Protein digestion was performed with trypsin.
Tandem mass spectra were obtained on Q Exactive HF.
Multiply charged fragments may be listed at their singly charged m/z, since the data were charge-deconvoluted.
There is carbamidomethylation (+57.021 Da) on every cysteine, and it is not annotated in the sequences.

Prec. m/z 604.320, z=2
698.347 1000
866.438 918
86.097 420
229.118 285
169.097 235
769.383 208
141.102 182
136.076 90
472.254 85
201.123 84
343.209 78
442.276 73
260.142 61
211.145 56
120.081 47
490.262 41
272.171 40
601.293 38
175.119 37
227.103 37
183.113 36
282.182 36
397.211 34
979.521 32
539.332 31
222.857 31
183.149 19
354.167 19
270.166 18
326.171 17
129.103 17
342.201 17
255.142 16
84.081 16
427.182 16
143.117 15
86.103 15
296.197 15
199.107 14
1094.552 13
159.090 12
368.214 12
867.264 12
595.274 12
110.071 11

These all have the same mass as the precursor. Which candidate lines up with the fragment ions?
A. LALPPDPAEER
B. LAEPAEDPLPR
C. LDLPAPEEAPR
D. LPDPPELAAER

Option: C; peptide: LDLPAPEEAPR. Per candidate, the matched b and y ions number 3 for A, 3 for B, 13 for C and 4 for D.

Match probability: 99%
Annotation:
y6: 698.347
y8: 866.438
L/I immonium: 86.097
b2: 229.118
internal PA: 169.097
y7: 769.383
internal PA-CO: 141.102
y4: 472.254
a2: 201.123
y3: 343.209
internal LP: 211.145
y9(2+): 490.262
y2: 272.171
y5: 601.293
y1: 175.119
internal PE: 227.103
internal LPA: 282.182
internal DLPA: 397.211
y9: 979.521
internal LP-CO: 183.149
internal DLP: 326.171
b3: 342.201
y2-NH3: 255.142
internal APEE: 427.182
internal PE-CO: 199.107
y10: 1094.552
internal PAPEEA: 595.274